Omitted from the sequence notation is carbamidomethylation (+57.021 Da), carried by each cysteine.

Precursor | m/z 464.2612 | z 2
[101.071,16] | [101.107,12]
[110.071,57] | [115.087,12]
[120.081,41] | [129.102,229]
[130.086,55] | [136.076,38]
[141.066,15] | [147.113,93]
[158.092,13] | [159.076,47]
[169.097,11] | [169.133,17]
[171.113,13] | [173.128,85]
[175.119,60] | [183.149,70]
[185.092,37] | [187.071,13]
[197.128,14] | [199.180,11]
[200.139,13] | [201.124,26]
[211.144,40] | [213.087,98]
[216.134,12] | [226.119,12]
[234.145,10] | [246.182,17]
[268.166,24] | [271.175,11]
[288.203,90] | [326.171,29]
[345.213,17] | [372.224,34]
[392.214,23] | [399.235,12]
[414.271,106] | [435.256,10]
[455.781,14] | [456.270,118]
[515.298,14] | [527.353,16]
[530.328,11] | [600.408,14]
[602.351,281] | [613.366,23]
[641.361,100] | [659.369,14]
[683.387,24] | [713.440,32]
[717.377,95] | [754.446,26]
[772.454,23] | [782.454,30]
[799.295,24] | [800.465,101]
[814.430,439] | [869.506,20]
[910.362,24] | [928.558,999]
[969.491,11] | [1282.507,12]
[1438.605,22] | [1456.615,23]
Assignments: y1 (147.113) | y2 (234.145) | y4 (392.214) | y6 (602.351) | y7 (717.377) | y8 (814.430) | b2 (211.144) | b3 (326.171) | y1-H2O (129.102) | y1-NH3 (130.086) | y2-H2O (216.134) | a2 (183.149) | imm(K) (101.107)
Ranked matches: {"LPDPLSASK": "99%"}
Formula: C41H70N10O14
Mass error: +0.6 ppm
Bond coverage: 6 of 8
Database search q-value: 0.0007
Order not shown by the fragments: P4-L5, S6-A7

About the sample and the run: Species: Nicotiana benthamiana. Experimental condition: material: leaf nuclear fractions and isolated Cajal bodies; extract: fluorescence-activated sorted nuclei and particles, crosslink reversed; method: label-free, Orbitrap Exploris 480, top20 HCD; pooled peak list. Protein cleavage by trypsin. Fragment peaks have been charge-reduced to 1+ wherever their charge could be determined.